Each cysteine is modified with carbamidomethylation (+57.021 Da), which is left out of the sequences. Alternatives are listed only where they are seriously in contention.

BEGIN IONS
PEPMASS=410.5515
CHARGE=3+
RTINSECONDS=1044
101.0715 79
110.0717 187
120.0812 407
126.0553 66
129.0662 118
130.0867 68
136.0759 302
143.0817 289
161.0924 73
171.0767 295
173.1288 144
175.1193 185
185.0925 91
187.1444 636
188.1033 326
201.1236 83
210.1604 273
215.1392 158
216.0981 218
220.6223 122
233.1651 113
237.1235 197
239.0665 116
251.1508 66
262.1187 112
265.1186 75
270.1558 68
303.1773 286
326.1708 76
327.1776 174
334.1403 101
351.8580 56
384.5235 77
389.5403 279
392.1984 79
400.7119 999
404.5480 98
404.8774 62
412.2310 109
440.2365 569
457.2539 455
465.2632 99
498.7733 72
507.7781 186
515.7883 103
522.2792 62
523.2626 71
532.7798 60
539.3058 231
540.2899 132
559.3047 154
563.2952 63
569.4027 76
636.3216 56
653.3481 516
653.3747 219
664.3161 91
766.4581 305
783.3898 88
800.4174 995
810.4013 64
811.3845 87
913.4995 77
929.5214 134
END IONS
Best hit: NTTIFNVHQR
ID confidence: very strong, 99%
Other candidates: none in contention
Calculated monoisotopic mass: 1228.6313 Da; Bond coverage: 8 of 9; Protein: Zinc finger protein 624 (ZNF624, Q9P2J8); Organism: Homo sapiens
Peak annotations: 101.0715 immonium Q; 110.0717 immonium H; 120.0812 immonium F; 175.1193 y1; 187.1444 int(TI-CO); 188.1033 a2; 215.1392 int(TI); 216.0981 b2; 220.6223 y3++; 262.1187 int(FN); 270.1558 y4++; 303.1773 y2; 327.1776 y5++; 392.1984 y6-NH3++; 400.7119 y6++; 404.5480 precursor-H2O+++; 404.8774 precursor-NH3+++; 440.2365 y3; 457.2539 y7++; 498.7733 y8-H2O++; 507.7781 y8++; 522.2792 y4-NH3; 539.3058 y4; 636.3216 y5-NH3; 653.3481 y5; 783.3898 y6-NH3; 800.4174 y6; 913.4995 y7
Probably mixed in: LSTYLIQHQK (3+, m/z 410.90): 201.1236 b2; 412.2310 y3; 540.2899 y4; 653.3747 y5; 766.4581 y6; 929.5214 y7

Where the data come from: The sample material stems from Homo sapiens. Conditions of this sample: strain: U2OS; material: cells; method: Q Exactive HF; fraction: F5. Peptides were generated by digestion with trypsin. Ion dissociation was performed by HCD.